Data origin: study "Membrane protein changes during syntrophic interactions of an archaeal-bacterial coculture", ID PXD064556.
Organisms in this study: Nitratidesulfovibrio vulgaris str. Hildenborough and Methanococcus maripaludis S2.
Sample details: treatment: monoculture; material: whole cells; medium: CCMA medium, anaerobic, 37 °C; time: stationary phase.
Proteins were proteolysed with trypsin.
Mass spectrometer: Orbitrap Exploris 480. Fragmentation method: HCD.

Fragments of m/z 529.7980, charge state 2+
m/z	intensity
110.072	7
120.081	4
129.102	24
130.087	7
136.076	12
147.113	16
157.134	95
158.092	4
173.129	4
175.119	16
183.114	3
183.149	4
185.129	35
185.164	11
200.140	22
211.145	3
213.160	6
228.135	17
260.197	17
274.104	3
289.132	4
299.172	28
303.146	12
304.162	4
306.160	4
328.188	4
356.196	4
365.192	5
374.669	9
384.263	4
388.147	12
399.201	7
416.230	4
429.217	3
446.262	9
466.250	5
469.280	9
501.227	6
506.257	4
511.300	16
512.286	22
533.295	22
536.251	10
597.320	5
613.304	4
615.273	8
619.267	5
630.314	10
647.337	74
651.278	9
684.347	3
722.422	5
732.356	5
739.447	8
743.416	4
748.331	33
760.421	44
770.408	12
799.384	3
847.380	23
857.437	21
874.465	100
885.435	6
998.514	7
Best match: ALNINSGEIK - 0.99
Calculated mass: 1057.5768 Da
Error: +4.4 ppm
Share of listed intensity explained: 61%
Bond coverage: 7 of 9
Protein match: 5'-deoxyadenosine deaminase (dadD, Q6LX61)
Position in protein: 341-350
Species: Methanococcus maripaludis
Observed mass: 1057.581 Da
Stretches of unproven order: A1-L2, G7-E8
Assigned peaks: y(1)-H2O (129.102), y(1)-NH3 (130.087), y(1) (147.113), a(2) (157.134), b(2) (185.129), internal-LN-CO (200.140), internal-LN (228.135), y(2) (260.197), internal-SGE (274.104), b(3) (299.172), internal-NSGE (388.147), y(4) (446.262), y(5) (533.295), y(6)-NH3 (630.314), y(6) (647.337), y(7) (760.421), y(8)-NH3 (857.437), y(8) (874.465)
Probable co-eluting peptide: KILVNGNVPDTEMR/3 at m/z 529.28, with y(1) (175.119), y(2) (306.160), y(4) (536.251), y(5) (651.278), b(7) (739.447), y(6) (748.331)